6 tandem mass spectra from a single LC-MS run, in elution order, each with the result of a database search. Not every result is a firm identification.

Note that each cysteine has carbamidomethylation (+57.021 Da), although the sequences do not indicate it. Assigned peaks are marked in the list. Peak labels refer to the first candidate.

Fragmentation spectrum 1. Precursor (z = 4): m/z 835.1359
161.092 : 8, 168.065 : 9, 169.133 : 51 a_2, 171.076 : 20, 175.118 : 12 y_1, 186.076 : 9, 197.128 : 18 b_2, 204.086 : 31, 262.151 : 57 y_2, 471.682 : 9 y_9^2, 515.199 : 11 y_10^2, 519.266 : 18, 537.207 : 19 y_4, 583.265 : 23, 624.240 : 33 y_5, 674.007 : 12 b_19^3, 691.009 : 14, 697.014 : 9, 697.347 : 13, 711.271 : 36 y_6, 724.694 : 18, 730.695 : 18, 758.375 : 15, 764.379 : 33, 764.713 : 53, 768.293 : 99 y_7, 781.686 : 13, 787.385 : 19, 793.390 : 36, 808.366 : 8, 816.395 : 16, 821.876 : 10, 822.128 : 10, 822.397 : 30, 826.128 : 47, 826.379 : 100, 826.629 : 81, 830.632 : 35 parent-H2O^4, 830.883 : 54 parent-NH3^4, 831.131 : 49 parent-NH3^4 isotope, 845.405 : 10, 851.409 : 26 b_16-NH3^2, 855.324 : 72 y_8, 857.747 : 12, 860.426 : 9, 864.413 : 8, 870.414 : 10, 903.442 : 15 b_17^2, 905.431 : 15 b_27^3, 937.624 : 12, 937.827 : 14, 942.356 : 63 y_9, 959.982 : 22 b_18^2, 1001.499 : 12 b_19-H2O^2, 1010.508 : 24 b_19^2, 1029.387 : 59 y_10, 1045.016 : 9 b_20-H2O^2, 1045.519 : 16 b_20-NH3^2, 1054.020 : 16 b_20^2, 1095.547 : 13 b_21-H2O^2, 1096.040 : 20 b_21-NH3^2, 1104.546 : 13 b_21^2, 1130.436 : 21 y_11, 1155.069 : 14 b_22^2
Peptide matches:
- PVSTSLHQDGSQERPVSLTSTTSSSGSSCDSR (90%)
Observed mass: 3336.514 Da

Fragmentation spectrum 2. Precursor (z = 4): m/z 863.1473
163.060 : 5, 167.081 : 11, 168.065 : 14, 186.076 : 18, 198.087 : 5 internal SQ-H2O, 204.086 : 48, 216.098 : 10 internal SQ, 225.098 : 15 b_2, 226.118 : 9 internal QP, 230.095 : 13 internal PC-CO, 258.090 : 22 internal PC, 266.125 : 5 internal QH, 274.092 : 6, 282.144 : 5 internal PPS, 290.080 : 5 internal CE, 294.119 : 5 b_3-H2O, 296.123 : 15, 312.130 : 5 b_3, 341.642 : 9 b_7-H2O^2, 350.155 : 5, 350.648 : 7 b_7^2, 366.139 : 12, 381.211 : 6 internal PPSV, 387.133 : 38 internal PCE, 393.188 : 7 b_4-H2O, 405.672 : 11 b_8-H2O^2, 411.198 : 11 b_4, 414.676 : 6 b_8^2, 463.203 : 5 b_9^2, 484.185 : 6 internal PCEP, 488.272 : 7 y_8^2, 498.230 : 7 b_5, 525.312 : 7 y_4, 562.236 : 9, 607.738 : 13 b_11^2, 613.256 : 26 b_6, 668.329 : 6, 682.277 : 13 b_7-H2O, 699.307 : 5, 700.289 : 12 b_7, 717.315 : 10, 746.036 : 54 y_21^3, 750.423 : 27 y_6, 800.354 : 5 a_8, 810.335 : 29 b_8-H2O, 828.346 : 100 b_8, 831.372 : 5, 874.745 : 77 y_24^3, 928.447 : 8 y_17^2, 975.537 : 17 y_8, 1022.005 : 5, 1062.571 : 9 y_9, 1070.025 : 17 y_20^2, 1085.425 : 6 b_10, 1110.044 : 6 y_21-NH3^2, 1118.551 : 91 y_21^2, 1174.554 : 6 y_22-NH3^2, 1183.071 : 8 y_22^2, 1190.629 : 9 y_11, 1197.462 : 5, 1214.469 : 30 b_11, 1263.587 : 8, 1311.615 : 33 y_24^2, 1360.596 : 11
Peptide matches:
- HSSVSDSQPCEPPSVGTEYSQGASPQPQHQLK (99%)
Observed mass: 3448.560 Da

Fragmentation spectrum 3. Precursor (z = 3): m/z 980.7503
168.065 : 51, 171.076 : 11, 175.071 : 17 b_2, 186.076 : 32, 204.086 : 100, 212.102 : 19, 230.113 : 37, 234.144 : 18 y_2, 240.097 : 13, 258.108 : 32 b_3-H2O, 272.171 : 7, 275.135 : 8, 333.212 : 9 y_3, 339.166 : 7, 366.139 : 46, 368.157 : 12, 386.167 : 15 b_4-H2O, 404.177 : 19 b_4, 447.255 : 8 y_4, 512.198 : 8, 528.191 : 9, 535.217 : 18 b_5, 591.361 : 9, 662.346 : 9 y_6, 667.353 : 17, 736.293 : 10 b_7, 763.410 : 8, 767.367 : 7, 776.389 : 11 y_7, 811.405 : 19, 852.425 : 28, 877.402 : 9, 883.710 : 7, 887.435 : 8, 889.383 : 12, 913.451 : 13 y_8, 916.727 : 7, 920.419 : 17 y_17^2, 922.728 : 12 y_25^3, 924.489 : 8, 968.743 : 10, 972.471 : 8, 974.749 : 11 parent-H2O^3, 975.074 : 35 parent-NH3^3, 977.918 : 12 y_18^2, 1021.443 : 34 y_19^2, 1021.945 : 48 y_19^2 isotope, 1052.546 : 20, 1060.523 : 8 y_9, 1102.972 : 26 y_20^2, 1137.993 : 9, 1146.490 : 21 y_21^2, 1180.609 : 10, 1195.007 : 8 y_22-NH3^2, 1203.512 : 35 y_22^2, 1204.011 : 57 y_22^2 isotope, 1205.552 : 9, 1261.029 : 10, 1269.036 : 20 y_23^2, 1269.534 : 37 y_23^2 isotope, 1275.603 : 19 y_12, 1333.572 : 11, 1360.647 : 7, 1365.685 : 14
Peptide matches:
- SSTQMNSYSDSGYQEAGSFHNSQNVSK (99%)
Observed mass: 2939.229 Da

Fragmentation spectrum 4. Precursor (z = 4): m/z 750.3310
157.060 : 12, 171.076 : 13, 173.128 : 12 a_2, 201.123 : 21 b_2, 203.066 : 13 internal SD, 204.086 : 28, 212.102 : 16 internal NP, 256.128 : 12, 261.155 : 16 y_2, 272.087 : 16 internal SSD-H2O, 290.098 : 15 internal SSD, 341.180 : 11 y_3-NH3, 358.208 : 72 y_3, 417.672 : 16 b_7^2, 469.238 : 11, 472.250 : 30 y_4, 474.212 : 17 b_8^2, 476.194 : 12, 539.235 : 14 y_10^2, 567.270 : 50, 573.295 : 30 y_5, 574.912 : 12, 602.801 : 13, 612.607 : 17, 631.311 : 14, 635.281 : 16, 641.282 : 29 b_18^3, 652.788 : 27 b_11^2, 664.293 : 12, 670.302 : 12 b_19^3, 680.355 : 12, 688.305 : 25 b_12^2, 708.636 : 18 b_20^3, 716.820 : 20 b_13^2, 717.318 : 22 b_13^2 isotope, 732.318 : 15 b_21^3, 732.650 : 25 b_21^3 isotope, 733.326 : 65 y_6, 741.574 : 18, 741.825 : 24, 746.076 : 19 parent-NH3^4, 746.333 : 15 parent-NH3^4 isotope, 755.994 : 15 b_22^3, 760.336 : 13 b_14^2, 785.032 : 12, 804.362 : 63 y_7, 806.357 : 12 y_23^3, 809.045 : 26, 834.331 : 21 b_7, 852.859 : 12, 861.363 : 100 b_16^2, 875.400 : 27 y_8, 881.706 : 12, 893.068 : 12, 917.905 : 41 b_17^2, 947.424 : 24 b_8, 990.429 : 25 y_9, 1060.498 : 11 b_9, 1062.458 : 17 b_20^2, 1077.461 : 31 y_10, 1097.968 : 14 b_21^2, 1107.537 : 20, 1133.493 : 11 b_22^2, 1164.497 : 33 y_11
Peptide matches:
- LSHEDDHILEDAGSSDISSDAACTNPNK (99%)
Observed mass: 2997.295 Da

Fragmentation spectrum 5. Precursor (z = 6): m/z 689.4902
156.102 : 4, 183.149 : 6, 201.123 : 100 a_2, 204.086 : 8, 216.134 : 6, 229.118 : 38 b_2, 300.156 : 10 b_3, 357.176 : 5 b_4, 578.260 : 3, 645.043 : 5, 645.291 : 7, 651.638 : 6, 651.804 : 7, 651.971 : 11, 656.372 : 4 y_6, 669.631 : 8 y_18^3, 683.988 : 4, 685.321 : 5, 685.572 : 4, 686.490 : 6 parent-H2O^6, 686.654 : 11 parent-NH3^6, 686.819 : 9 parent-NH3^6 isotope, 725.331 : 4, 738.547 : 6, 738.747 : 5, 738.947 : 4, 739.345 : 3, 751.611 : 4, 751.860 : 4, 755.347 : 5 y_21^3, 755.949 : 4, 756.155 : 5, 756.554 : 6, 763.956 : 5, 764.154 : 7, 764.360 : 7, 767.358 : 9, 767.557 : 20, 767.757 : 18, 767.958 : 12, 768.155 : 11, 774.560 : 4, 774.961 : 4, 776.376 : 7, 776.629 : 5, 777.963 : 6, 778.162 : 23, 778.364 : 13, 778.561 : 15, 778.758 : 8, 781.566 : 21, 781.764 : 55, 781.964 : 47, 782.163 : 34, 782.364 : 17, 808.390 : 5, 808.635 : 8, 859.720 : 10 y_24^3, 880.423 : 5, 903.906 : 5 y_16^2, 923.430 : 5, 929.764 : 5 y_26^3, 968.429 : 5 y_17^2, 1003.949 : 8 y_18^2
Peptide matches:
- DIAGSGDGTQEVSKPLPSEGSLAEADHTAHEEMEAHTTVK (90%)
Observed mass: 4130.898 Da

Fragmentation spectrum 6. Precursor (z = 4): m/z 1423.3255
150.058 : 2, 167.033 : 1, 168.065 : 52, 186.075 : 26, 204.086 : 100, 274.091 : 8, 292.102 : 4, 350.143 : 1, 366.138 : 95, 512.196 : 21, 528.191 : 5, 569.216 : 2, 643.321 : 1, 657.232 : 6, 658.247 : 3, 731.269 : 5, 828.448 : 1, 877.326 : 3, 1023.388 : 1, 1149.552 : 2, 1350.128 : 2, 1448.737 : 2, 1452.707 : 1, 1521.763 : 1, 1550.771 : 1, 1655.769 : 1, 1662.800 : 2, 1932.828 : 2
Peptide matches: none found
Observed mass: 5689.273 Da

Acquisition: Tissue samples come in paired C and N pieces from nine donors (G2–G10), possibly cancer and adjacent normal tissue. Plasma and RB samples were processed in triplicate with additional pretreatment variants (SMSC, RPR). Enzyme: trypsin. Note that fragmentation was by HCD.